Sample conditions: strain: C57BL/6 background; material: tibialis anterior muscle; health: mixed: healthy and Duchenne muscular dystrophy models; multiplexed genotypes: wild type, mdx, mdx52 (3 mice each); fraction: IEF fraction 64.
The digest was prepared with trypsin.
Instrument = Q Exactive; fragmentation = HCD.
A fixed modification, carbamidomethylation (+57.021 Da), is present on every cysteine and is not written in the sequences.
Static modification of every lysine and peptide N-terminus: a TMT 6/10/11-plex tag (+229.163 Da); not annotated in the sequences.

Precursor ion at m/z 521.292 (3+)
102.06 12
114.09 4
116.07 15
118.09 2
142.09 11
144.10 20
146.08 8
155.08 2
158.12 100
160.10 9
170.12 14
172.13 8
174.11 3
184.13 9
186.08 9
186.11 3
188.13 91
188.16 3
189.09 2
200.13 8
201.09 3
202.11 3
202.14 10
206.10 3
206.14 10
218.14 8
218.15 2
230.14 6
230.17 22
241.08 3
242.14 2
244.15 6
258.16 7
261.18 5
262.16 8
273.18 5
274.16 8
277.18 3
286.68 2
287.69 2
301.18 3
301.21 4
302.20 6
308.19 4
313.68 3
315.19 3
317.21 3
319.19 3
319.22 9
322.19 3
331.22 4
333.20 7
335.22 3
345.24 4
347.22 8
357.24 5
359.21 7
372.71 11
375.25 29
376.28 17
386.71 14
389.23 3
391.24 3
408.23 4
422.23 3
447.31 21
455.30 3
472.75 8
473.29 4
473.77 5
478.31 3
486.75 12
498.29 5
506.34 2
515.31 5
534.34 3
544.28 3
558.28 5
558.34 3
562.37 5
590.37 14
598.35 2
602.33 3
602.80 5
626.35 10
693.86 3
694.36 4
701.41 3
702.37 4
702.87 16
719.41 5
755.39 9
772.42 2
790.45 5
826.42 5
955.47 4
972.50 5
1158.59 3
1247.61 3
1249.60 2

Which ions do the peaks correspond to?
Imm-E (102.06); whole tag (230.17); b2++ (258.16); y3-H2O++ (286.68); b3-NH3++ (313.68); b3++ (322.19); a1 (331.22); b1 (359.21); y1 (376.28); b4++ (386.71); b5++ (422.23); y2 (447.31); b6++ (486.75); b2-NH3 (498.29); b2 (515.31); b7++ (558.28); y3 (590.37); y8++ (602.33); b3-NH3 (626.35); y4-H2O (701.41); y4 (719.41); b4-NH3 (755.39); b4 (772.42); y5 (790.45); b5-NH3 (826.42); b6-NH3 (955.47); b6 (972.50)

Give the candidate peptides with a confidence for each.
ERQEAEE[Methyl]AK
Estimated confidence: 90%
Lower-ranked matches: none found

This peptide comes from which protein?
Moesin (Msn, P26041), residues 392 to 400.

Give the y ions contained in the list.
y1, y2, y3, y4, y5 and y8.

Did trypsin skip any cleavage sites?
Number missed: 1, directly after R2.

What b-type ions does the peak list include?
b1, b2, b3, b4, b5, b6 and b7.